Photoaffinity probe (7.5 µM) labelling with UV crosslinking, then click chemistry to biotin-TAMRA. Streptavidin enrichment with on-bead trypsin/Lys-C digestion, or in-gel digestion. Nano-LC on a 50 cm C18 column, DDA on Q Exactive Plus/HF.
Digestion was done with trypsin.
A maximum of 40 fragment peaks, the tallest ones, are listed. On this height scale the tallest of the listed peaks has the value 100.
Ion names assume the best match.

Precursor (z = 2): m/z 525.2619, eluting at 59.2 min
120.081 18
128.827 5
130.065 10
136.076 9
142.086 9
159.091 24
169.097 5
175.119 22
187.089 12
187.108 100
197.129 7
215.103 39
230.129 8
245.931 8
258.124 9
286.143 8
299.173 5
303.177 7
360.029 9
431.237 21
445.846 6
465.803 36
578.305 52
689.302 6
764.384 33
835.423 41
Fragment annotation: 187.108 = a2, 578.305 = y4, 835.423 = y6, 215.103 = b2, 764.384 = y5, 159.091 = W immonium, 175.119 = y1, 431.237 = y3, 120.081 = F immonium, 258.124 = int. AW, 230.129 = int. AW-28, 286.143 = b3, 303.177 = y2
Potential peptides: {"DVAWFQQR": "secure, 99%"}
Mass error: +0.2 ppm | Explained intensity: 75% | Backbone bonds with an ion: 6 of 7 | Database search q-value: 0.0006 | Protein match: Dynein (PTSG_09935, F2UNK1) | Species: Salpingoeca rosetta